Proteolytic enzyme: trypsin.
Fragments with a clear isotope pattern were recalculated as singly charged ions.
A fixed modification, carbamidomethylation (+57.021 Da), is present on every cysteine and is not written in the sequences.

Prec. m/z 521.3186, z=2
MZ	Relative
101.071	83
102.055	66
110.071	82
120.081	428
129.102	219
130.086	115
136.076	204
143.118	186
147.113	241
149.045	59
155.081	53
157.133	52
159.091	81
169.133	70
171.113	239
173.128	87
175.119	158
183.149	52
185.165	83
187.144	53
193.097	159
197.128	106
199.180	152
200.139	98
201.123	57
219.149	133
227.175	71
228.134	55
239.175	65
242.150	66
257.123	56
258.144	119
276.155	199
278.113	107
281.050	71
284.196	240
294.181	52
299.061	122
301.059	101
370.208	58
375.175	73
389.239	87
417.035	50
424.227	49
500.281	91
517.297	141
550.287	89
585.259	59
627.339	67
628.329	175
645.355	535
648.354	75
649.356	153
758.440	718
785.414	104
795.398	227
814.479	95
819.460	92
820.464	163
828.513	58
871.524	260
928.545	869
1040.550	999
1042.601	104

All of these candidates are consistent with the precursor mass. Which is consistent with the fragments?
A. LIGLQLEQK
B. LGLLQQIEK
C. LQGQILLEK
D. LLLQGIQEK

B, LGLLQQIEK.

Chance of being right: 99%
Ion assignments:
147.11 → y1
276.16 → y2
389.24 → y3
517.30 → y4
645.36 → y5
758.44 → y6
871.52 → y7
928.55 → y8
171.11 → b2
284.20 → b3
129.10 → y1-H2O
130.09 → y1-NH3
258.14 → y2-H2O
627.34 → y5-H2O
628.33 → y5-NH3
143.12 → a2
199.18 → internal LL-CO
227.18 → internal LL
242.15 → internal LQ
257.12 → internal QQ
370.21 → internal LQQ
101.07 → imm. Q
102.06 → imm. E